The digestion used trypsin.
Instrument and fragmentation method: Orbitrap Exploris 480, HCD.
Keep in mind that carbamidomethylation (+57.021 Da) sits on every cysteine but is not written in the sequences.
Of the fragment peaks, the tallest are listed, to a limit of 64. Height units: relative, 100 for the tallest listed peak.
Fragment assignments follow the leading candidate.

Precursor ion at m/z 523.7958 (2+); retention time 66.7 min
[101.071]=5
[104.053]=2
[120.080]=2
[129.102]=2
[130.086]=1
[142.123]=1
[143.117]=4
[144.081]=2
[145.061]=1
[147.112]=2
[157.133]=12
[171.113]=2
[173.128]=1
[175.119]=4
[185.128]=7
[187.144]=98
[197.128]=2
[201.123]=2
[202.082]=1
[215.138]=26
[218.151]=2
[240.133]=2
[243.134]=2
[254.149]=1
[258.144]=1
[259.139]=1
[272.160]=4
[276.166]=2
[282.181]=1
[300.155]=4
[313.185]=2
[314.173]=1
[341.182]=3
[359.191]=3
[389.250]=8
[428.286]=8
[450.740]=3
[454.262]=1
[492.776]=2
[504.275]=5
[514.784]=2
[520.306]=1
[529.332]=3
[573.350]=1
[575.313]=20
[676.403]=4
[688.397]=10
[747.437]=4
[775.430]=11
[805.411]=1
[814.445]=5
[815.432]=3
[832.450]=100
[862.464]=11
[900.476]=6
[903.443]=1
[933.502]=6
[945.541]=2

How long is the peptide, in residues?
10 amino acid residues.

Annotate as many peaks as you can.
175.119 y1+ +R, 276.166 y2+ +T, 389.250 y3+ +L, 504.275 y4+ +D, 575.313 y5+ +A, 688.397 y6+ +I, 775.430 y7+ +S, 832.450 y8+ +G, 945.541 y9+ +L, 215.138 b2+ +TL, 272.160 b3+ +G, 359.191 b4+ +S, 259.139 y2-NH3+, 814.445 y8-H2O+, 815.432 y8-NH3+, 197.128 b2-H2O+, 254.149 b3-H2O+, 341.182 b4-H2O+, 454.262 b5-H2O+, 187.144 a2+, 514.784 precursor-H2O++, 143.117 LG-CO internal, 145.061 GS internal, 157.133 IA-CO internal, 171.113 LG internal, 173.128 SI-CO internal, 185.128 IA internal, 201.123 SI internal, 240.133 LGS-H2O internal, 258.144 LGS internal, 300.155 IAD internal

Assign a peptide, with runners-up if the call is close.
* TLGSIADLTR (0.99)

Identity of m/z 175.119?
What appears at m/z 175.119 is y1+, namely the last residue (R), charge 1+.

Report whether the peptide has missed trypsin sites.
None.